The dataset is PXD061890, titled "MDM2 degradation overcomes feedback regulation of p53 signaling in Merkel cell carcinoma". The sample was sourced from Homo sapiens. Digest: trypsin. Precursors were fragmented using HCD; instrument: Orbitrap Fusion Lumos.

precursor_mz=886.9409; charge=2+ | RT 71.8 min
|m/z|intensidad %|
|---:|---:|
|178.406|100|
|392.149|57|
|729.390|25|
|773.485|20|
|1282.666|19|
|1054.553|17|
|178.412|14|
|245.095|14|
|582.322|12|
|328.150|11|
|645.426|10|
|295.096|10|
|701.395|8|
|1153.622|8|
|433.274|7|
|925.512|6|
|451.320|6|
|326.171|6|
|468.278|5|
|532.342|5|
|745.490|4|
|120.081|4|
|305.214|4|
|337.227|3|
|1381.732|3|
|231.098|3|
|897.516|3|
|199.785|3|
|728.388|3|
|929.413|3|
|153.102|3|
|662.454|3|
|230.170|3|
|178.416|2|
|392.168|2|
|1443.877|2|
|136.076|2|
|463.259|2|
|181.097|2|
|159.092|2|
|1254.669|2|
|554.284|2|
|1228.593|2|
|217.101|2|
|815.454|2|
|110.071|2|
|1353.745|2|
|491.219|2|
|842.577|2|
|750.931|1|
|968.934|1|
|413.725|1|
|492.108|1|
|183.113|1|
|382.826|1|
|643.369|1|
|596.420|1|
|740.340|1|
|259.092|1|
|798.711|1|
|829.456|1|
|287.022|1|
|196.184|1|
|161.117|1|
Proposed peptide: [+304.2071]-YNFPVEVEVPM[+15.9949]E (very strong, 99%)
Theoretical neutral mass: 1771.8663 Da | Cleavages seen: 9 of 11 | Observed mass: 1771.867 Da | Cleavage: one end was not made by the enzyme
Assigned peaks: imm. F at 120.08 | imm. Y at 136.08 | PM[+15.9949]-CO internal at 217.10 | y2-CH4SO at 231.10 | PM[+15.9949] internal at 245.10 | y2 at 295.10 | cleaved tag at 305.21 | PVE internal at 326.17 | y3-CH4SO at 328.15 | y3 at 392.15 | b1 at 468.28 | y4 at 491.22 | PVEVE internal at 554.28 | b2 at 582.32 | a3 at 701.40 | b3 at 729.39 | a5 at 897.52 | b5 at 925.51 | b6 at 1054.55 | b7 at 1153.62 | a8 at 1254.67 | b8 at 1282.67 | a9 at 1353.75 | b9 at 1381.73